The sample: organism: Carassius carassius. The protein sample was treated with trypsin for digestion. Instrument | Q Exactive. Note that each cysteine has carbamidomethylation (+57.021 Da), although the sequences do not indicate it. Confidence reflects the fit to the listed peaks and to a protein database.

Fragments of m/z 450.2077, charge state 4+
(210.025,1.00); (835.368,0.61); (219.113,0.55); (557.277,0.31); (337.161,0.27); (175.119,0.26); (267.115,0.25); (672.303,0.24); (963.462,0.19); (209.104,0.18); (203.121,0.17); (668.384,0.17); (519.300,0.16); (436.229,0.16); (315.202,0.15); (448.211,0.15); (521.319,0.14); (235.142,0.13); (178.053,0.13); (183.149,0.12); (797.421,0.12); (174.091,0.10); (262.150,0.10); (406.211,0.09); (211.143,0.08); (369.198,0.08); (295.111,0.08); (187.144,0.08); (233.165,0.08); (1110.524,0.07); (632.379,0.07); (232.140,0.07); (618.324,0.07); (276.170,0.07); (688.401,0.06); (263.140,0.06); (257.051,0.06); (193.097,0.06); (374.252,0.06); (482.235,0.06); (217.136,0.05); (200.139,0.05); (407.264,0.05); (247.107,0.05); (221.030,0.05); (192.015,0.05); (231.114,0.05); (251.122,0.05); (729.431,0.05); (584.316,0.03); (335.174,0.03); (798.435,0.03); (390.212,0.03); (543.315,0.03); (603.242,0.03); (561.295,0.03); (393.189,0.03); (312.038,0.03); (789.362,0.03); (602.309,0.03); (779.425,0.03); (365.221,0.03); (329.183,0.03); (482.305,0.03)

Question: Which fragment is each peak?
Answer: 175.119 (y1), 232.140 (y2), 369.198 (y3), 557.277 (y5), 672.303 (y6), 1110.524 (y9), 295.111 (b2), 963.462 (b7), 482.235 (b7++), 267.115 (a2)

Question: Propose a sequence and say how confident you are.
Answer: {"YMVYMFKYDSTHGR": "confident, 99%"}
Probable co-eluting peptide: AHQVVEDGYEFFAKR (4+), giving 209.104 (b2), 337.161 (b3), 374.252 (y3), 436.229 (b4), 521.319 (y4), 668.384 (y5)